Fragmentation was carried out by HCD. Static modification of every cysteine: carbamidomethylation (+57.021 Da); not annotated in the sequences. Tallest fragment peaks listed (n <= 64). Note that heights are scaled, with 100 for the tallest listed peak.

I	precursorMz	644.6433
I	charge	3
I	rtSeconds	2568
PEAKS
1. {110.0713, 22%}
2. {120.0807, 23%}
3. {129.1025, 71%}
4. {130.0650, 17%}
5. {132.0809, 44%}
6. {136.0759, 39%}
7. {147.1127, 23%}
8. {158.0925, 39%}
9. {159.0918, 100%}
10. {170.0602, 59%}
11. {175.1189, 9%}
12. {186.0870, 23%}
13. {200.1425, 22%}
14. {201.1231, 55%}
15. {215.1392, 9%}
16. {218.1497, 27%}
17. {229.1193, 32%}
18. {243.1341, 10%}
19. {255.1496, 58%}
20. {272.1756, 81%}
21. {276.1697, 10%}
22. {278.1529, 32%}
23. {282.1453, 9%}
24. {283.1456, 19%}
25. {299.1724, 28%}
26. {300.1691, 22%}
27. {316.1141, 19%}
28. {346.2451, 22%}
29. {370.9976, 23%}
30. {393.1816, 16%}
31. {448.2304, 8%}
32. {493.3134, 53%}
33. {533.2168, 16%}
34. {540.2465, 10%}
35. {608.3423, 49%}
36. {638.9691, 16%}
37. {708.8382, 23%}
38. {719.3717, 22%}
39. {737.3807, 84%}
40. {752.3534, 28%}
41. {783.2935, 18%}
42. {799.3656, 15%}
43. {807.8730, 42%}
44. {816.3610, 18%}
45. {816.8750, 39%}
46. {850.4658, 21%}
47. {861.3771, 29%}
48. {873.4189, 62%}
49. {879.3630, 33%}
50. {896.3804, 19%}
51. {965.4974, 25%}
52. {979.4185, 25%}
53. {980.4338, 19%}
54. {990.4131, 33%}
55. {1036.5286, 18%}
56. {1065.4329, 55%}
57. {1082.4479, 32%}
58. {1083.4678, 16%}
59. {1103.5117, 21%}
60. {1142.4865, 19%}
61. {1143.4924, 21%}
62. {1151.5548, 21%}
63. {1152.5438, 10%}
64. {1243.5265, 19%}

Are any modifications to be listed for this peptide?
Nope.

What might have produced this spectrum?
WLESHQDADIEDFKAK
How sure: 99%
Close rivals: none

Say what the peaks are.
110.07 → imm H
120.08 → imm F
129.10 → y1-H2O
147.11 → y1
159.09 → imm W
201.12 → y2-NH3
215.14 → int. LE-CO
218.15 → y2
229.12 → int. DI
243.13 → int. LE
272.18 → a2
276.17 → int. FK
300.17 → b2
346.25 → y3
493.31 → y4
533.22 → b9-NH3²⁺
608.34 → y5
638.97 → precursor-NH3³⁺
708.84 → y12²⁺
719.37 → y6-H2O
737.38 → y6
752.35 → y13²⁺
807.87 → y14-H2O²⁺
816.88 → y14²⁺
850.47 → y7
873.42 → y15²⁺
879.36 → b7-NH3
896.38 → b7
965.50 → y8
1036.53 → y9
1065.43 → b9-NH3
1082.45 → b9
1151.55 → y10

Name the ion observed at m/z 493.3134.
The peak at m/z 493.3134 is the ion y4, which here means the last 4 residues (FKAK), charge 1+.

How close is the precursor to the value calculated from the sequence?
The computed m/z is 644.6426; the error is therefore +1.0 ppm.

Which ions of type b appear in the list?
b2, b7 and b9.